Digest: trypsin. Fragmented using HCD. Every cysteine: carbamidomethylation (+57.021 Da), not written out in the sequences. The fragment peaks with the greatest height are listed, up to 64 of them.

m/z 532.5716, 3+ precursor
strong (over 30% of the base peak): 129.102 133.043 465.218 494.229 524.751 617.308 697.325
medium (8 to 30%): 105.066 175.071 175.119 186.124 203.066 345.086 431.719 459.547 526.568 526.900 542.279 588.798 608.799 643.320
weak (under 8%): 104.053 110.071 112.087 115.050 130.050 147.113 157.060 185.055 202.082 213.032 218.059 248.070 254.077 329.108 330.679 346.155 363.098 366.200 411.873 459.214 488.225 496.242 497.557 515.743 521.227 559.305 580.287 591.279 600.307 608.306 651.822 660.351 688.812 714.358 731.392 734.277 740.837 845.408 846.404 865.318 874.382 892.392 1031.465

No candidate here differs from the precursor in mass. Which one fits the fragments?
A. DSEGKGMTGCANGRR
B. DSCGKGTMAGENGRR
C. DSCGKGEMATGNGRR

The answer is C, DSCGKGEMATGNGRR.

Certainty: 99%
Annotation:
175.119: y1
559.305: y5
660.351: y6
330.679: y6++
731.392: y7
366.200: y7++
431.719: y8++
496.242: y9++
524.751: y10++
588.798: y11++
617.308: y12++
411.873: y12+++
697.325: y13++
465.218: y13+++
740.837: y14++
494.229: y14+++
203.066: b2
363.098: b3
734.277: b7
865.318: b8
542.279: y5-NH3
714.358: y7-NH3
845.408: y8-NH3
1031.465: y10-NH3
515.743: y10-H2O++
580.287: y11-NH3++
608.306: y12-H2O++
608.799: y12-NH3++
688.812: y13-NH3++
185.055: b2-H2O
345.086: b3-H2O
175.071: a2
526.568: precursor-H2O+++
526.900: precursor-NH3+++
186.124: int GK
218.059: int CG
248.070: int SC
346.155: int CGK
104.053: imm(M)
112.087: imm(R-NH3)
133.043: imm(C(cam))